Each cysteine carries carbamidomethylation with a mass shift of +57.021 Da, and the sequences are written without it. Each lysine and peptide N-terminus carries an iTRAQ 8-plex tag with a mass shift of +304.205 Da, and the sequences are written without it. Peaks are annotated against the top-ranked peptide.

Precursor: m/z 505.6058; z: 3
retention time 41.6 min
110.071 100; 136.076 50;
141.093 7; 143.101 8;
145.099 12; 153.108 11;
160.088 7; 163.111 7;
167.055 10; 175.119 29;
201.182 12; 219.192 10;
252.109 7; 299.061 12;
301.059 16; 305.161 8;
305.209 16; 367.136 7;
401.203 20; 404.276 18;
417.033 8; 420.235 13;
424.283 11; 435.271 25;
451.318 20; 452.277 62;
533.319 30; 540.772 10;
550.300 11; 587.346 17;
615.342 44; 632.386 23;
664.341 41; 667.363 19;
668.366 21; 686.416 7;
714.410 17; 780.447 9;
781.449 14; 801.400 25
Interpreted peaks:
110.071: imm(H)
136.076: imm(Y)
175.119: y1
252.109: internal-HN
305.161: y2-NH3
367.136: internal-HND
401.203: y6 2+
424.283: a1
435.271: y3
452.277: b1
540.772: b6 2+
550.300: y4
587.346: a2
615.342: b2
664.341: y5
686.416: a3
714.410: b3
801.400: y6
Proposed sequence: FYVHNDIFR
Confidence: 0.99
Calculated monoisotopic mass: 1513.7985 Da
Matched intensity: 62%
Cleavages seen: 7 of 8
Protein match: Putative ras GTPase-activating protein-binding protein 2 (C7M84_003738, A0A3R7P7H2)
Organism: Penaeus vannamei
Observed mass: 1513.796 Da

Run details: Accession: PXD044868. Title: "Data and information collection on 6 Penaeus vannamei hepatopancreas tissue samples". The sample derives from Penaeus vannamei. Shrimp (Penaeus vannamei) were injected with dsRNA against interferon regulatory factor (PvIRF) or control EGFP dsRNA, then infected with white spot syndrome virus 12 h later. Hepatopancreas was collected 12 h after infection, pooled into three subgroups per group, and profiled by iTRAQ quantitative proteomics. Sample details: material: hepatopancreas; treatment: white spot syndrome virus infection; time: 12 h post infection. Digestion: trypsin. Data acquired on Q Exactive HF.